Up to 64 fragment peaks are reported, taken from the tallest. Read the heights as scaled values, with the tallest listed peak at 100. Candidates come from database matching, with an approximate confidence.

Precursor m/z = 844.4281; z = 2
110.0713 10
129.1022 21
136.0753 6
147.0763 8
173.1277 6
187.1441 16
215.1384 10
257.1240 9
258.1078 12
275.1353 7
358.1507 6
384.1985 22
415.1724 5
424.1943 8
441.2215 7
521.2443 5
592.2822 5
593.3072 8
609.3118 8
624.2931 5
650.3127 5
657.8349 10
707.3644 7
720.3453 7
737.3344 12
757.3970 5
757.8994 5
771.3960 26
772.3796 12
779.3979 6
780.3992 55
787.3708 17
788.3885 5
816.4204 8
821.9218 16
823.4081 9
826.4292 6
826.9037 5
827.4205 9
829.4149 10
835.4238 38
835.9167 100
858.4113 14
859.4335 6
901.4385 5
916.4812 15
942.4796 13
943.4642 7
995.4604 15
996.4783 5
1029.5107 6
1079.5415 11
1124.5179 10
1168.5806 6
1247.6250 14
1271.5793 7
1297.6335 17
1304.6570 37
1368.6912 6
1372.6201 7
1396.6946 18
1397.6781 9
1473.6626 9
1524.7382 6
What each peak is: 147.0763 y1 +Q, 275.1353 y2 +Q, 916.4812 y8, 1079.5415 y9 +Y, 1247.6250 y11 +PA, 1304.6570 y12 +G, 384.1985 b3 +[+42.0106]-ANR, 441.2215 b4 +G, 609.3118 b6 +PA, 772.3796 b7 +Y, 942.4796 b9 +GL, 1029.5107 b10 +S, 593.3072 b11^2 +R, 657.8349 b12^2 +E, 707.3644 b13^2 +V, 771.3960 b14^2 +Q, 257.1240 y2-H2O, 258.1078 y2-NH3, 779.3979 y14-NH3^2, 424.1943 b4-NH3, 521.2443 b5-NH3, 592.2822 b6-NH3, 1168.5806 b11-NH3, 1297.6335 b12-NH3, 1396.6946 b13-NH3, 1524.7382 b14-NH3, 835.4238 parent-H2O^2, 835.9167 parent-NH3^2, 136.0753 imm(Y)
Suggested sequence: [+42.0106]-ANRGPAYGLSREVQQ (confidence 0.99)
Mods: acetylation on the N-terminus | Formula: C71H114N24O24 | Calculated monoisotopic mass: 1686.8438 Da | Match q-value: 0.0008

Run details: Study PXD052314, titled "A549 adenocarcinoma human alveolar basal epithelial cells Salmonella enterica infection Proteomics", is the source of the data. The study covers Escherichia coli and Homo sapiens. Sample details: strain: A549; material: cells. There was no protease digestion in this experiment. Fragment spectra were generated by HCD and measured on Orbitrap Exploris 480.